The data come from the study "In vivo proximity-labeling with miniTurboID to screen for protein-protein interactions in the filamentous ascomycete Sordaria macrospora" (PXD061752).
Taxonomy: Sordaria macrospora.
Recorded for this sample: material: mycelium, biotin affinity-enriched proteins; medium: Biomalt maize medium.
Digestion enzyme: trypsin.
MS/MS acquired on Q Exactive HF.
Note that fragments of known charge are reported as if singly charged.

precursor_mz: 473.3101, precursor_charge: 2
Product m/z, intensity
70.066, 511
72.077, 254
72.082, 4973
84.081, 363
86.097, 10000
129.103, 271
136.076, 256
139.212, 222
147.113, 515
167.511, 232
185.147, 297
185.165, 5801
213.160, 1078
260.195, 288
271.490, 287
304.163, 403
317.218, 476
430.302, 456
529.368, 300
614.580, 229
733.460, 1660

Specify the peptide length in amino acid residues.
It contains 9 residues.

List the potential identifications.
{"LVGFVLGLK": "99%"}

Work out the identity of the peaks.
147.113 -> y1, 260.195 -> y2, 317.218 -> y3, 430.302 -> y4, 529.368 -> y5, 733.460 -> y7, 213.160 -> b2, 129.103 -> y1-H2O, 185.165 -> a2, 304.163 -> internal VGF, 72.082 -> Imm-V, 84.081 -> Imm-K-NH3, 86.097 -> Imm-L/I